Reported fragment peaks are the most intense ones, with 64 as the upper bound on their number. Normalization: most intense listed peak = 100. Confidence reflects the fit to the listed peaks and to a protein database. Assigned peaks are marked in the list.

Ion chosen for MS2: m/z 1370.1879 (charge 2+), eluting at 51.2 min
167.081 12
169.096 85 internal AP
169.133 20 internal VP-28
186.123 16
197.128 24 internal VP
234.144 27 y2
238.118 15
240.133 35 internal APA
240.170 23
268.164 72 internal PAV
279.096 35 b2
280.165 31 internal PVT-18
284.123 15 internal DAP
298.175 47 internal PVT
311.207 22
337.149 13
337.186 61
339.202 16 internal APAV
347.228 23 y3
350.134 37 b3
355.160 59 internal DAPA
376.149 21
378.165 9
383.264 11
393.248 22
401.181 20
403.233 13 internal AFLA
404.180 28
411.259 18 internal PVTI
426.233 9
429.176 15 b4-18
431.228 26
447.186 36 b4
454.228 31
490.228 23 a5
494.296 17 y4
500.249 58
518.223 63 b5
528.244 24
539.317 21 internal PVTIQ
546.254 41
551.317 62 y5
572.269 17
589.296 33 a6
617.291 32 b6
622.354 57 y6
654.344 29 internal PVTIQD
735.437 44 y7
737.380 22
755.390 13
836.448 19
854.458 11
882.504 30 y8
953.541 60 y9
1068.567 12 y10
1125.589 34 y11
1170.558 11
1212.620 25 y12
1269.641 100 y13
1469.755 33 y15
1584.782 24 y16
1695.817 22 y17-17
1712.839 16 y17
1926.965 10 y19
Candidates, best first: {"YDAPAVPVTIQDTVGSGDAFLAGFLSK": "99%"}
PTMs: none; Error: -7.0 ppm; Matched intensity: 71%; Cleavages seen: 21 of 26; Measured neutral mass: 2738.361 Da; Residues the ladder does not order: Y1-D2, P7-V8, T9-I10, T13-V14, S26-K27

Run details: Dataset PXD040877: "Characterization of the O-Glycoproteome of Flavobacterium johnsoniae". Derived from Flavobacterium johnsoniae UW101. Recorded for this sample: strain: UW101; material: soluble fraction; extract: SDS-PAGE gel bands, trypsin digest. Proteins were digested with trypsin. Mass spectrometer used: Orbitrap Fusion Lumos.